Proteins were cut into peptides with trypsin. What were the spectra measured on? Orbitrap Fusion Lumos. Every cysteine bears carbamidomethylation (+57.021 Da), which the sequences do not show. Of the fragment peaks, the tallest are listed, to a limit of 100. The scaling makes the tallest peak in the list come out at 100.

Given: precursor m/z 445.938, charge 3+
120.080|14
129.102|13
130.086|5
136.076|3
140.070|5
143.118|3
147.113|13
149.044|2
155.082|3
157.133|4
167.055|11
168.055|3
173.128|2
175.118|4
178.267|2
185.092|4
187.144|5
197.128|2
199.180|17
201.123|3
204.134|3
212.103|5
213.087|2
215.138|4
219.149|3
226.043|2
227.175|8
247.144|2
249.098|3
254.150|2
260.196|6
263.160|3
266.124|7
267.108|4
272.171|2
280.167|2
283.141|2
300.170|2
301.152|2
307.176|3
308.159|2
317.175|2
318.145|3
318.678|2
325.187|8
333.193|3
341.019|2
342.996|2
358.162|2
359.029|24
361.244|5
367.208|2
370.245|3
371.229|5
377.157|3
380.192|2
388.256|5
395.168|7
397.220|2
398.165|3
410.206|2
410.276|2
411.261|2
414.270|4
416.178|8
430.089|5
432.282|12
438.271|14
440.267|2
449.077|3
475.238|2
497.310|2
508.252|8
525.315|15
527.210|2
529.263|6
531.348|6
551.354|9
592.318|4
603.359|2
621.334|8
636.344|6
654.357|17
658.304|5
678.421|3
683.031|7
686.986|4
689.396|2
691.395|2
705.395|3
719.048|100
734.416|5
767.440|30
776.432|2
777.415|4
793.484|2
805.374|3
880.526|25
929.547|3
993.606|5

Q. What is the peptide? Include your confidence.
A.
#1 QTIILLEHQLK	very strong, 99%

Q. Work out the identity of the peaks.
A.
mz,ion
767.440,y6
880.526,y7
654.357,y5
525.315,y4
438.271,b4-18
129.102,y1-18
147.113,y1
551.354,b5-18
325.187,b3-18
508.252,int LEHQ
395.168,int EHQ
260.196,y2
636.344,y5-18
130.086,y1-17
371.229,y3-17
993.606,y8
212.103,b2-18
388.256,y3
377.157,int EHQ-18
370.245,y3-18
263.160,y4^2
793.484,b7-18
380.192,int LEH
497.310,y8^2
318.678,y5-18^2
440.267,precursor-17^3
213.087,b2-17
Likely interfering peptide: DGKDIEFVATIK, 3+, precursor 445.91. Ions: b3 301.152, y3 361.244, b4 416.178, y4 432.282, b5 529.263, y5 531.348, b6 658.304, y6 678.421, b7 805.374